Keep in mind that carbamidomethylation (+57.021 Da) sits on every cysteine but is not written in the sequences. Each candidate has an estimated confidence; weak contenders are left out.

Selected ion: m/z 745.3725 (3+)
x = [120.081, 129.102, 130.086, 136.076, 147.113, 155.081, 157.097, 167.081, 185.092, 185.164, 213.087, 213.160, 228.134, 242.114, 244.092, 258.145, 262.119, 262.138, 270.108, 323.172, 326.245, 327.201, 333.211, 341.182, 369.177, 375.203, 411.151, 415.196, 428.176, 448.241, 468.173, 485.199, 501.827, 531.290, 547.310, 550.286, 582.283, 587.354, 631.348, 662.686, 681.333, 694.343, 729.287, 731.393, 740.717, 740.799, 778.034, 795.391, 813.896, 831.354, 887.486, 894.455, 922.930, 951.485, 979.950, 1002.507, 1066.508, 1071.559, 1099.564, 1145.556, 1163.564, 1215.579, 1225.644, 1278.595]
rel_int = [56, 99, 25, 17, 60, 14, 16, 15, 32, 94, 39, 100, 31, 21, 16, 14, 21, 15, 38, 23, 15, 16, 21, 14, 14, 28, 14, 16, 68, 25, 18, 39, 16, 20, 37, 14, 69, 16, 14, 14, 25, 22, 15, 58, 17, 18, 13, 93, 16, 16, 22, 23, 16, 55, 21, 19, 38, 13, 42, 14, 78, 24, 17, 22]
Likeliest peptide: LVINFGPSQDPDGVTM(+15.99)VDSVK
Confidence: almost certain, 99%
Calculated monoisotopic mass: 2233.0936 Da
Precursor error: +0.9 ppm
Bond coverage: 14 of 20
Marked peaks:
ion	m/z
imm(F)	120.081
y1-18	129.102
y1-17	130.086
y1	147.113
int. GP	155.081
int. GV	157.097
int. PS-18	167.081
int. PS	185.092
a2	185.164
int. DP	213.087
b2	213.160
int. IN	228.134
int. GPS	242.114
int. QD	244.092
int. GVT	258.145
int. NF	262.119
int. PDG	270.108
b3	326.245
int. VIN	327.201
y3	333.211
int. PDGV	369.177
int. INF	375.203
int. PSQD	428.176
y4	448.241
y5	547.310
y11-64(2+)	550.286
y11(2+)	582.283
b5	587.354
y6	694.343
y7-64	731.393
y7	795.391
y9-64	887.486
y8	894.455
y9	951.485
y10-64	1002.507
y10	1066.508
b10	1071.559
y11-64	1099.564
y11-18	1145.556
y11	1163.564
y12	1278.595

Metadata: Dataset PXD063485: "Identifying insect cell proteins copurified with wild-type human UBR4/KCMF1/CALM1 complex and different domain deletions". The biological material was derived from Trichoplusia ni. Experimental condition: strain: High Five cells; material: purified recombinant human UBR4/KCMF1/CALM1 complex with copurified insect proteins; extract: HisTrap affinity and size-exclusion purification. Peptides were produced with trypsin as the protease. How were the spectra acquired? On Orbitrap Exploris 480, using HCD.